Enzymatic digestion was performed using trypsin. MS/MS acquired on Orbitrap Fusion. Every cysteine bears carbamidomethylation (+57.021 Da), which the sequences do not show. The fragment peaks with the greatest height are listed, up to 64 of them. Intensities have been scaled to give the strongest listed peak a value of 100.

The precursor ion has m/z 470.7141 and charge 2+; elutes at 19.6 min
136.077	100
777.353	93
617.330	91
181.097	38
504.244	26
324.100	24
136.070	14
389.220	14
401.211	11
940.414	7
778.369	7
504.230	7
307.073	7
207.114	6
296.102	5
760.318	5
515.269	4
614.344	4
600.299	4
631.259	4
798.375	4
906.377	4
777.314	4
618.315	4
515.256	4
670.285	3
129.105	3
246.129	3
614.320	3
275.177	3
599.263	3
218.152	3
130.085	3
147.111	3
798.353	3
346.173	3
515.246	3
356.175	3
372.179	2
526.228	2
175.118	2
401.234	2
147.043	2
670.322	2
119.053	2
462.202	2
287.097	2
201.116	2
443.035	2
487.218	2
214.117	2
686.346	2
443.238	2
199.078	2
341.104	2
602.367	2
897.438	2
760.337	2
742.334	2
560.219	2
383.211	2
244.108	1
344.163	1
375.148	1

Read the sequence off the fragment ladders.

A precursor at m/z 470.7141 with charge 2+ means a neutral mass of 939.414 Da.

For the y series, read from the C-terminus and start from water plus a proton (19.018):
y1 147.111: +128.093 = K
y2 218.152: +71.041 = A
y3 275.177: +57.025 = G
y4 389.220: +114.043 = N
y5 504.244: +115.024 = D
y6 617.330: +113.086 = L/I
y7 777.353: +160.023 = C(+57.02)
From: last y ion; to: whole peptide (MH+); difference: 163.07 = Y

YCLDNGAK is the matched peptide, and its calculated mass is 939.412 Da. The ladders do not distinguish L from I.

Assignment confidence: 99%
Ions assigned: 147.111 = y_1 +K, 218.152 = y_2 +A, 275.177 = y_3 +G, 389.220 = y_4 +N, 504.244 = y_5 +D, 617.330 = y_6 +L, 777.353 = y_7 +C, 324.100 = b_2 +YC, 129.105 = y_1-H2O, 130.085 = y_1-NH3, 487.218 = y_5-NH3, 244.108 = y_5-NH3++, 600.299 = y_6-NH3, 760.337 = y_7-NH3, 296.102 = a_2, 462.202 = p-NH3++, 136.077 = immonium Y
Apparently also in the isolation window: AFHNEAQVNPER/3 at m/z 471.23, with 356.175 = b_3, 515.256 = y_4, 599.263 = b_5, 798.353 = b_7